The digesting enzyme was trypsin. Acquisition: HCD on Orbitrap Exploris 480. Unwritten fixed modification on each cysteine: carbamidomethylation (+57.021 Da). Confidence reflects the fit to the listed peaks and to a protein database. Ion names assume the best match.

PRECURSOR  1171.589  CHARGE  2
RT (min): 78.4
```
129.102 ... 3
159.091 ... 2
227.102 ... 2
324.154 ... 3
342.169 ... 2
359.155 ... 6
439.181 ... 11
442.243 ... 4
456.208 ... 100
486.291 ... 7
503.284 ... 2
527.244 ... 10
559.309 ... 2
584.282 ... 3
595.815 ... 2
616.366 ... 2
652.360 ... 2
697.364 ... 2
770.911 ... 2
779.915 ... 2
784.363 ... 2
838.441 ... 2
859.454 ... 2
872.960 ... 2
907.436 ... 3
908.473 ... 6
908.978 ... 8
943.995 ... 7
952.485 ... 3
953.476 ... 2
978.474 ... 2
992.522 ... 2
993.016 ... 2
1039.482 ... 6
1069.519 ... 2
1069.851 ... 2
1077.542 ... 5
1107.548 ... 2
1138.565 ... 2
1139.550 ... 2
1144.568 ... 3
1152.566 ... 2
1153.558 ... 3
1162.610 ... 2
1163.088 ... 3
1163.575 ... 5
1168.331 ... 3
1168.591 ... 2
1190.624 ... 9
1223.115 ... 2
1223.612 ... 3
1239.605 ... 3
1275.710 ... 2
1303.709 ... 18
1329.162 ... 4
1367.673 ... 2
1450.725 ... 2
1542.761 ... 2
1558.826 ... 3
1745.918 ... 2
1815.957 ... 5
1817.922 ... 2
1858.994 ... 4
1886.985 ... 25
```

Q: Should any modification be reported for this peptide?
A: No reportable modification.

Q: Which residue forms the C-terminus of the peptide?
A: N (asparagine).

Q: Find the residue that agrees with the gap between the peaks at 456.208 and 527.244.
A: The match is alanine (A): gap 71.036, residue mass 71.037.

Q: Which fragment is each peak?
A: {"y3 +PEN": 359.16, "y4 +P": 456.21, "y5 +A": 527.24, "y7 +WA": 784.36, "y10 +PSA": 1039.48, "y11 +L": 1152.57, "b4": 442.24, "b8": 907.44, "b9 +A": 978.47, "b10 +V": 1077.54, "b11 +I": 1190.62, "b11^2": 595.82, "b12 +L": 1303.71, "b12^2": 652.36, "b15 +PSA": 1558.83, "b15^2": 779.92, "b16^2 +W": 872.96, "b17 +A": 1815.96, "b17^2": 908.47, "b18 +A": 1886.99, "b18^2": 944.00, "b19^2 +P": 992.52, "y4-NH3": 439.18, "b15-H2O^2": 770.91, "a12": 1275.71, "a18": 1858.99, "parent-NH3^2": 1163.09, "int. PE": 227.10, "int. PPE": 324.15, "int. PSAWAA": 584.28, "imm(W)": 159.09, "b17^2 13C": 908.98, "b19^2 13C": 993.02}

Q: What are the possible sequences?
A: RAVDAQHEAVILPSAWAAPPEN, probability 90%